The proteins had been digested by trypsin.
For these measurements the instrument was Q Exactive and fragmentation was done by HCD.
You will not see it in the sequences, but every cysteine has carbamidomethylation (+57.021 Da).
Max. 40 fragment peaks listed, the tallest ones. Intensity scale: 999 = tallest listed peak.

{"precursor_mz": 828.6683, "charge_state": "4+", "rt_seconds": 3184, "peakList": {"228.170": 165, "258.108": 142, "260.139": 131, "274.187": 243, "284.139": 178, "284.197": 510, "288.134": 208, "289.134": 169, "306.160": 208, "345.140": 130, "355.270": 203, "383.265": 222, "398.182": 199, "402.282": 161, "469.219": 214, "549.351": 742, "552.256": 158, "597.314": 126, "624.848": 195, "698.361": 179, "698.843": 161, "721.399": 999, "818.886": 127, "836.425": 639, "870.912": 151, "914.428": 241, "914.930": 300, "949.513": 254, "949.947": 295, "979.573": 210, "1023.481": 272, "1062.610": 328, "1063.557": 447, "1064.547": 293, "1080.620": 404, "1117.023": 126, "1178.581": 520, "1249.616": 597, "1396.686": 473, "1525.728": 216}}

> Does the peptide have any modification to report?
None to report.

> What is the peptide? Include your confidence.
1. LGIVKPWNATWFASSQEFADNLDGDFKVR, probability 0.99

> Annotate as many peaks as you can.
VK internal 228.170
QE internal 258.108
TW-CO internal 260.139
y2 274.187
PW internal 284.139
b3 284.197
TW internal 288.134
SQE internal 345.140
a4 355.270
b4 383.265
PWN internal 398.182
y3 402.282
PWNA internal 469.219
y4 549.351
b11-H2O++ 624.848
y12++ 698.843
y6 721.399
y14-NH3++ 818.886
y7 836.425
y15++ 870.912
y16++ 914.428
y16++ isotope 914.930
y8 949.513
y17++ 949.947
b9 979.573
y18++ 1023.481
b10-H2O 1062.610
y9 1063.557
b10 1080.620
y10 1178.581
y11 1249.616
y12 1396.686
y13 1525.728